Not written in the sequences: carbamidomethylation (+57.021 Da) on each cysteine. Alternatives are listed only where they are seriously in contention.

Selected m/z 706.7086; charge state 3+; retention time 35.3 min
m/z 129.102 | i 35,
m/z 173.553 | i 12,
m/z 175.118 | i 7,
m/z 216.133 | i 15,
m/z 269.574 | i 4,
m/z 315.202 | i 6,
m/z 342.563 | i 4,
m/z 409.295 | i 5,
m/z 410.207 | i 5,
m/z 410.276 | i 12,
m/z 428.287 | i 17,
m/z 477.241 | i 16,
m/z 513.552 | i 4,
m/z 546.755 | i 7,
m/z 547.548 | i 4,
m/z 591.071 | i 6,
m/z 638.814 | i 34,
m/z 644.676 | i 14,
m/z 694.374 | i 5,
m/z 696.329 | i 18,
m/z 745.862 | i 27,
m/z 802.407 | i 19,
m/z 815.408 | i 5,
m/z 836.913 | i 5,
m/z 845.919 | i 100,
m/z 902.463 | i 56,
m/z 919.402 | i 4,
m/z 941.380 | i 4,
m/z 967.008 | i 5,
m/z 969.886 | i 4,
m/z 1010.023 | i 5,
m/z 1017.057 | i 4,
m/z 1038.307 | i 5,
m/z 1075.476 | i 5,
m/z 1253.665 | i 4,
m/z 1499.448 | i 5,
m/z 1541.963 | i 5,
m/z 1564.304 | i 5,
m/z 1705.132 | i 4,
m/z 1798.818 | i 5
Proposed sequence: VSKISLVDLAGSERADSSGAR
Estimated confidence: high, 99%
Modified residues: none
Formula: C87H152N28O33
Share of listed intensity explained: 73%
Cleavages seen: 12 of 20
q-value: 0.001
Protein match: Kinesin-like protein KIF1C (KIF1C, O43896)
Neutral mass: 2117.104 Da
What each peak is: 175.118: y(1); 216.133: int SK; 315.202: b(3); 410.207: y(8)(2+); 410.276: b(4)-18; 428.287: b(4); 477.241: y(5); 546.755: y(11)(2+); 638.814: y(13)(2+); 644.676: y(19)(3+); 696.329: y(14)(2+); 745.862: y(15)(2+); 802.407: y(16)(2+); 836.913: y(17)-18(2+); 845.919: y(17)(2+); 902.463: y(18)(2+); 1010.023: y(20)(2+); 1075.476: y(11)-17

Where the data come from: Sample from Homo sapiens. Conditions of this sample: material: purified recombinant KIF1C-GFP; treatment: none (KIF1C alone); salt: 150 mM NaCl. The proteins underwent trypsin digestion. Instrument: Orbitrap Fusion.